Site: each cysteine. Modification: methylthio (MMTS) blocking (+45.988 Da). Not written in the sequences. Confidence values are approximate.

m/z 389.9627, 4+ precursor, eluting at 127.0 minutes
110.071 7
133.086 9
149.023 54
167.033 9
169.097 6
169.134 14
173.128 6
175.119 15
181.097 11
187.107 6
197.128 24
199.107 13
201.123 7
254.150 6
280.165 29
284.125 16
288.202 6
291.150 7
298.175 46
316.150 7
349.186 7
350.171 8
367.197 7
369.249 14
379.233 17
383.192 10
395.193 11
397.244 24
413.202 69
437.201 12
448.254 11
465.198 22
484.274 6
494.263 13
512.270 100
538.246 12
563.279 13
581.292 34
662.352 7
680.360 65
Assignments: 581.292 = y10-NH3²⁺; 175.119 = y1; 437.201 = y3; 538.246 = y4; 110.071 = H immonium; 288.202 = y2
Candidate sequences:
#1 KLHLGDLEITCIR [fairly high, 90%]
Mods: only the fixed ones | Theoretical neutral mass: 1555.8215 Da | Precursor mass error: +0.2 ppm | Bond coverage: 4 of 12 | From protein: Hydroxyacylglutathione hydrolase, cytoplasmic isozyme (GLO2, Q05584) | Position in protein: 105-117 | Taxon: Saccharomyces cerevisiae | Neutral mass: 1555.822 Da

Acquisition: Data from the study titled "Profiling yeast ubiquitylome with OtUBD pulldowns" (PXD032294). The sample was taken from Saccharomyces cerevisiae. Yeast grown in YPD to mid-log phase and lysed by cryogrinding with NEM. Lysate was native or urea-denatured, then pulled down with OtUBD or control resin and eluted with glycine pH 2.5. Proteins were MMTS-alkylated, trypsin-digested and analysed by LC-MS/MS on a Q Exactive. Recorded for this sample: material: whole cell lysate, affinity pulldown eluate; medium: YPD; time: mid-exponential phase. The proteins had been digested by trypsin. The experiment used Q Exactive as its mass spectrometer.